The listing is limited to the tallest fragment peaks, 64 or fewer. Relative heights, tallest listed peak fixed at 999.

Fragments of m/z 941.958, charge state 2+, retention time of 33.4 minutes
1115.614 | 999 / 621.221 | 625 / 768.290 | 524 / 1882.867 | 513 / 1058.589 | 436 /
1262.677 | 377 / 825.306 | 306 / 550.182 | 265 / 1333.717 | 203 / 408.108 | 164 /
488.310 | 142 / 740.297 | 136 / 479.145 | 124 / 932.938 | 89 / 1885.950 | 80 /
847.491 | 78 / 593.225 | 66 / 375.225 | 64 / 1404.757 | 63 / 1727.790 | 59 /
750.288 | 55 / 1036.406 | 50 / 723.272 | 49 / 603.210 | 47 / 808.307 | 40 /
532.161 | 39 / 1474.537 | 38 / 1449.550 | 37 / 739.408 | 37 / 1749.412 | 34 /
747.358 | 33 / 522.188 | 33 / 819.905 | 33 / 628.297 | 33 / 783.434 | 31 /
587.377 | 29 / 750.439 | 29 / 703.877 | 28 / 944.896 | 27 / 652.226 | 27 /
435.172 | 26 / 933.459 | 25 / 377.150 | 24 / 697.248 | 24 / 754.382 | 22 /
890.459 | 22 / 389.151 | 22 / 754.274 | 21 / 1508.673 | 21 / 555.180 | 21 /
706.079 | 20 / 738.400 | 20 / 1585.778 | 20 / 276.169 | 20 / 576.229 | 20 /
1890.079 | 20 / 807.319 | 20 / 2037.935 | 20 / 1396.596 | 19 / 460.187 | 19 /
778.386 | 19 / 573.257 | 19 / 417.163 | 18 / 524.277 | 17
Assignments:
ion	m/z
y10	1115.614
b6	621.221
b7	768.290
y9	1058.589
y11	1262.677
b8	825.306
b5	550.182
y12	1333.717
b3	408.108
y4	488.310
a7	740.297
b4	479.145
parent-H2O²⁺	932.938
y7	847.491
a6	593.225
y3	375.225
y13	1404.757
b10	1036.406
b6-H2O	603.210
a5	522.188
y15²⁺	819.905
y5	587.377
y6	750.439
internal M[+31.9898]AAA	377.150
b14	1508.673
y14²⁺	738.400
Top candidate: DEM[+31.9898]AAAFGPNPYVIVEK
P(correct): 0.90
PTMs: dioxidation on M3
Calculated monoisotopic mass: 1881.8819 Da
Explained intensity: 76%
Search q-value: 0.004
Order not fixed by the main ion series: D1-E2, P9-N10, V15-K17

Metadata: Taxon: Phytophthora nicotianae. Experimental condition: material: zoospore cell body membrane fraction; time: zoospore stage; medium: V8 liquid medium, then 2% water agar for 7 days, zoospores released in water; extract: membrane-enriched (Mem-PER), SDS-PAGE gel band in-gel tryptic digest. Proteins were subjected to digestion with trypsin. The instrument used was timsTOF Pro.